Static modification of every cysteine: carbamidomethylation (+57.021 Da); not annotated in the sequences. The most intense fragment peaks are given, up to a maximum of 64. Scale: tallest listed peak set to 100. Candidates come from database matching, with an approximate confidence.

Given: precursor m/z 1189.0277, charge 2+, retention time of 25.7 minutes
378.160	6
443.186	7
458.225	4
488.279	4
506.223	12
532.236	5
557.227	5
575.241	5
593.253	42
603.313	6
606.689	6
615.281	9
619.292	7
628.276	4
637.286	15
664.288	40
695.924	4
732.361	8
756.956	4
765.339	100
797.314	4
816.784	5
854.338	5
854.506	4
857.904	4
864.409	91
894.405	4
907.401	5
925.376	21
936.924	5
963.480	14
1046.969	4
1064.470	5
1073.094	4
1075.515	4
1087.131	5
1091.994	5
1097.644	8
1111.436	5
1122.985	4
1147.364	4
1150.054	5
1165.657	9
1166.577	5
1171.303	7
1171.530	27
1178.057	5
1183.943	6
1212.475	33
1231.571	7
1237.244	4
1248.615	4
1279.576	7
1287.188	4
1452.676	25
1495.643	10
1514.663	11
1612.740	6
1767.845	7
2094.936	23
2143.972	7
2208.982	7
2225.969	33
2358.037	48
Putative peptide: TYSDAVCGAGETTTVVTASQGSTN [high, 99%]
Elemental formula: C95H153N27O42S
Matched intensity: 58%
Bonds covered: 14 of 23
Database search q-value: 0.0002
Neutral mass: 2376.041 Da
Residues whose order the peaks leave open: T1-V6, G10-E11, G21-S22, T23-N24
Identified fragments:
ion	m/z
y4	378.160
y5	506.223
y6-H2O	575.241
y6	593.253
b6	637.286
y7	664.288
y8	765.339
b7	797.314
b8	854.338
y9	864.409
b9	925.376
y10	963.480
b11	1111.436
b12	1212.475
y13-H2O	1248.615
y15	1452.676
b15-H2O	1495.643
b16	1612.740
y22-H2O	2094.936
b22	2143.972

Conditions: The specimen is from Phytophthora nicotianae. Experimental condition: material: zoospore cell body membrane fraction; time: zoospore stage; medium: V8 liquid medium, then 2% water agar for 7 days, zoospores released in water; extract: membrane-enriched (Mem-PER), SDS-PAGE gel band in-gel tryptic digest. Digest: trypsin. Measured on timsTOF Pro.